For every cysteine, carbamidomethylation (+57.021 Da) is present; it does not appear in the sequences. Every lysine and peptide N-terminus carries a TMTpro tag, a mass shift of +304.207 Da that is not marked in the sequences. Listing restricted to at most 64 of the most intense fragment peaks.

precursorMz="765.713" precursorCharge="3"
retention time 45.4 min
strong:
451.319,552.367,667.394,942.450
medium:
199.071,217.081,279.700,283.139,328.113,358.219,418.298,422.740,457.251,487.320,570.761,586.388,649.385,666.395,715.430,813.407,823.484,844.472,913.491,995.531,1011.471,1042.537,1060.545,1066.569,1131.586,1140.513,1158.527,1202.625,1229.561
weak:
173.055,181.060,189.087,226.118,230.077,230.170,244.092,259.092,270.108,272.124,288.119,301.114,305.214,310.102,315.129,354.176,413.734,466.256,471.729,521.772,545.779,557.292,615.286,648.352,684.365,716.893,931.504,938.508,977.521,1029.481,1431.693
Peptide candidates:
- LS(+79.97)VEESEAAGDGVDTK 0.99
Monoisotopic mass: 2294.1176 Da
Share of listed intensity explained: 79%
Backbone bonds with an ion: 13 of 15
Order not fixed by the main ion series: S2-V3, G12-V13
Explained peaks:
| m/z | ion |
|---|---|
| 667.39 | y_3+ |
| 552.37 | y_2+ |
| 451.32 | y_1+ |
| 942.45 | b_5+ |
| 586.39 | b_3-H3PO4+ |
| 813.41 | b_4+ |
| 844.47 | b_5-H3PO4+ |
| 823.48 | y_5+ |
| 715.43 | b_4-H3PO4+ |
| 995.53 | y_7+ |
| 199.07 | internal ES-H2O |
| 1011.47 | b_6-H2O+ |
| 1131.59 | b_8-H3PO4+ |
| 649.39 | y_3-H2O+ |
| 1060.55 | b_7-H3PO4+ |
| 217.08 | internal ES |
| 1140.51 | b_7-H2O+ |
| 1066.57 | y_8+ |
| 487.32 | b_2-H3PO4+ |
| 1229.56 | b_8+ |
| 1202.63 | b_9-H3PO4+ |
| 418.30 | b_1+ |
| 1158.53 | b_7+ |
| 288.12 | internal SEA |
| 938.51 | y_6+ |
| 305.21 | intact tag |
| 301.11 | internal AGDG |
| 931.50 | b_6-H3PO4+ |
| 977.52 | y_7-H2O+ |
| 684.37 | b_3+ |
| 230.08 | internal GDG |
| 173.06 | internal GD |
| 259.09 | internal EE |
| 315.13 | internal AAGD |
| 1029.48 | b_6+ |
| 189.09 | internal ES-CO |
| 244.09 | internal AGD |
| 270.11 | internal SEA-H2O |
| 272.12 | internal EAA |
| 1431.69 | b_12-H3PO4+ |

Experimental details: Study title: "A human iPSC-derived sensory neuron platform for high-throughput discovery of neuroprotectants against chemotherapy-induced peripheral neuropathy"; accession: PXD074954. Sample source (organism): Homo sapiens. Experimental condition: run type: fraction series; extract: Fe-NTA phosphopeptide enrichment; fraction: 7. Digestion of the proteins employed trypsin. Fragmentation by HCD; spectra measured on Orbitrap Ascend.